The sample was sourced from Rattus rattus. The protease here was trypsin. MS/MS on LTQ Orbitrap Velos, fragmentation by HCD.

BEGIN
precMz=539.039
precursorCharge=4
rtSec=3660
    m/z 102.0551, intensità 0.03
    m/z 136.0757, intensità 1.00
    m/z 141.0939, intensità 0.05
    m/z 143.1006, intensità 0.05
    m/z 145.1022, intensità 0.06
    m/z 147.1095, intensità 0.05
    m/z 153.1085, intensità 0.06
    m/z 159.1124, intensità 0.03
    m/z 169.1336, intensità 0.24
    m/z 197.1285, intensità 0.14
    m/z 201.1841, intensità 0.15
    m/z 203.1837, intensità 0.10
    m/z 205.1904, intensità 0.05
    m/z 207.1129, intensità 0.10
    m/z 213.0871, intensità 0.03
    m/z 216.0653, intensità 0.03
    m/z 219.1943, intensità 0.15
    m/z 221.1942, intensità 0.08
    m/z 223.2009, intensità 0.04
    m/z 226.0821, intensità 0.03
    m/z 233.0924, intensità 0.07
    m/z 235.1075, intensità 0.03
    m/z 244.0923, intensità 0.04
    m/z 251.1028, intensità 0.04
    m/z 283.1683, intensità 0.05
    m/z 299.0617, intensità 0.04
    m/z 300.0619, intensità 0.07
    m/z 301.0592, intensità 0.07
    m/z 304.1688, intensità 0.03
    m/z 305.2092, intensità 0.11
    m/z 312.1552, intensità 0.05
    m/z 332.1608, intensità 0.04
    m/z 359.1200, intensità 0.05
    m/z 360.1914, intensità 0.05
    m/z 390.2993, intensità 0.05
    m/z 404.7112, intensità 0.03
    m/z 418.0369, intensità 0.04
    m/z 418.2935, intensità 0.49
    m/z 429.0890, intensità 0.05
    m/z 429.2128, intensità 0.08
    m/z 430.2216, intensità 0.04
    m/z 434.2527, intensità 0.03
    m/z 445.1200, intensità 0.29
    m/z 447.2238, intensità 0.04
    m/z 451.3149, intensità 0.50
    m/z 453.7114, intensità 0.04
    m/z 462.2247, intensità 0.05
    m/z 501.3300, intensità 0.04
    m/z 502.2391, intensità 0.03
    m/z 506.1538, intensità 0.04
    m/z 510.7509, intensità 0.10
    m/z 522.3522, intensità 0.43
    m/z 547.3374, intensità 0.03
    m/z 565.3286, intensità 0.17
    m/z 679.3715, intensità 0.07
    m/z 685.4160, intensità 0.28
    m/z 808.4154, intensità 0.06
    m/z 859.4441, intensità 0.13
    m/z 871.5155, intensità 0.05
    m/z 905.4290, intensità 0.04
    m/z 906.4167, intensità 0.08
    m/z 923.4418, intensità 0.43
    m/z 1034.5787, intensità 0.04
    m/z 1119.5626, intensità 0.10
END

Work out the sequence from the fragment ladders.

The 4+ precursor ion, m/z 539.039, has neutral mass 2152.127 Da.

The y series goes from the C-terminus, and its starting value is water plus a proton (19.018):
y1 451.3149: +432.2971 = K(+304.21)
y2 522.3522: +71.0373 = A
y3 685.4160: +163.0638 = Y
y5 871.5155: +186.0995 = a gap that may be S + V (this step gives no order)
y6 1034.5787: +163.0632 = Y
Remaining mass between the last y ion and MH+: 1118.56 = an unassigned stretch

Reading the b ions from the N-terminus, with a proton (1.007) as the start:
b1 418.2935: +417.2862 = L/I with the terminal +304.21
b2 565.3286: +147.0351 = M(+15.99)
b3 679.3715: +114.0429 = N
b4 808.4154: +129.0439 = E
b5 923.4418: +115.0264 = D
b7 1119.5626: +196.1208 = a gap that may be P + V (this step gives no order)

Putting the steps together: (itraq8)-LM(ox)NED[196.1208]Y[186.0995]YAK(itraq8). This is not a full sequence. I and L are not distinguished.

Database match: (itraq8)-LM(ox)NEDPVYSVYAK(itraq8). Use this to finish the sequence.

PV accounts for the 196.1208 gap (calc. 196.121).
SV accounts for the 186.0995 gap (calc. 186.100).
The whole peptide comes to 2152.134 Da, against 2152.127 measured.

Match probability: 0.99
Fragment assignments: 102.0551 (imm E), 136.0757 (imm Y), 169.1336 (internal-PV-CO), 197.1285 (internal-PV), 207.1129 (internal-YA-CO), 213.0871 (internal-DP), 226.0821 (internal-NE-H2O), 233.0924 (internal-YS-H2O), 235.1075 (internal-YA), 244.0923 (internal-NE), 251.1028 (internal-YS), 305.2092 (intact tag), 312.1552 (internal-DPV), 359.1200 (internal-NED), 360.1914 (internal-PVY), 390.2993 (a(1)), 418.2935 (b(1)), 447.2238 (internal-PVYS), 451.3149 (y(1)), 501.3300 (b(2)-CH4SO), 506.1538 (internal-M(ox)NED), 522.3522 (y(2)), 565.3286 (b(2)), 679.3715 (b(3)), 685.4160 (y(3)), 808.4154 (b(4)), 859.4441 (b(5)-CH4SO), 871.5155 (y(5)), 905.4290 (b(5)-H2O), 906.4167 (b(5)-NH3), 923.4418 (b(5)), 1034.5787 (y(6)), 1119.5626 (b(7))